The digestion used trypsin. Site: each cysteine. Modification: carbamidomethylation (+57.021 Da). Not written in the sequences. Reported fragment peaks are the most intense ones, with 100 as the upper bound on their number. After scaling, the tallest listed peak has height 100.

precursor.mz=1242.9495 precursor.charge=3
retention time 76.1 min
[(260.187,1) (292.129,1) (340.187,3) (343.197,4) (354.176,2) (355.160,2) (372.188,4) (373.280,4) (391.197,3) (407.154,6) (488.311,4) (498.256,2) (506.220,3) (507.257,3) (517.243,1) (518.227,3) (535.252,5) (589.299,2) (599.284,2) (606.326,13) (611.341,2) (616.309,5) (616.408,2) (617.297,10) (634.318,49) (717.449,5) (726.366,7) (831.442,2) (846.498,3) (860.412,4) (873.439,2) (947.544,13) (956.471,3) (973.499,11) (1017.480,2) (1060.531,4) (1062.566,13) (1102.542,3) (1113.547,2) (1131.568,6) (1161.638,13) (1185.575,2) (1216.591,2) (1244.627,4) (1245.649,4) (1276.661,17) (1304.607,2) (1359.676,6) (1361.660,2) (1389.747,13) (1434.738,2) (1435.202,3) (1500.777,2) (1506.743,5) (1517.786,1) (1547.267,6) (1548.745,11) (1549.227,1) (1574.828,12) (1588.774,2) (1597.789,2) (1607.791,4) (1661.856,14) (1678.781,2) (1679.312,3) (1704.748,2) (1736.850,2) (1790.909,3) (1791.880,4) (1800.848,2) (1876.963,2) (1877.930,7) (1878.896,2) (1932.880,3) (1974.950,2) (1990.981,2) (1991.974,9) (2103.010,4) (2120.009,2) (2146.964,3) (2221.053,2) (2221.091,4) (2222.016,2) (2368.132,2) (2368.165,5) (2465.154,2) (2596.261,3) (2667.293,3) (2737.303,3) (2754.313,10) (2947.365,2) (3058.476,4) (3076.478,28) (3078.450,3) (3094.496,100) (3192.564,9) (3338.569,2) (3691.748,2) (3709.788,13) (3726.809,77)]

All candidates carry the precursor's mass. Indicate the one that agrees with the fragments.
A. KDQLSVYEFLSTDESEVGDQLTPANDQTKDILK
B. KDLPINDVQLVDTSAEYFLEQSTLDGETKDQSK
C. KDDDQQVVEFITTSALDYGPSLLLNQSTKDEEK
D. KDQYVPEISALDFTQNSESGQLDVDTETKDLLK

D, which is KDQYVPEISALDFTQNSESGQLDVDTETKDLLK. Matched b and y ions stand at 5 for A, 1 for B, 1 for C and 33 for D.

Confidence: almost certain
Fragment matches: 3726.81 [prec]; 634.32 [b5]; 3076.48 [y28-NH3]; 1276.66 [y11]; 1661.86 [y15]; 1062.57 [y9]; 1389.75 [y12]; 606.33 [a5]; 947.54 [y8]; 1161.64 [y10]; 1574.83 [y14]; 973.50 [b8]; 2754.31 [y25]; 617.30 [b5-NH3]; 3192.56 [y29]; 1991.97 [y18]; 1877.93 [y17]; 1359.68 [b12]; 1547.27 [y28++]; 407.15 [DQY internal]; 1131.57 [b10]; 717.45 [y6]; 535.25 [b4]; 1506.74 [b13]; 2368.17 [y21]; 616.31 [b5-H2O]; 1607.79 [b14]; 2103.01 [y19-NH3]; 860.41 [b7]; 488.31 [y4]; 1060.53 [b9]; 2221.09 [y20]; 373.28 [y3]; 372.19 [b3]; 2596.26 [y23]; 340.19 [PEI internal]; 1102.54 [y20-NH3++]; 2667.29 [y24]; 506.22 [DQYV internal]; 846.50 [y7]; 1790.91 [y16]; 956.47 [b8-NH3]; 518.23 [b4-NH3]; 507.26 [a4]; 2737.30 [y25-NH3]; 391.20 [QYV internal]; 354.18 [b3-H2O]; 2465.15 [y22-H2O]; 611.34 [PEISAL internal]; 498.26 [PEISA internal]; 1974.95 [y18-NH3]; 1500.78 [y13-NH3]; 1113.55 [b10-H2O]; 355.16 [b3-NH3]; 616.41 [y5]; 831.44 [y15++]; 292.13 [QY internal]; 517.24 [b4-H2O]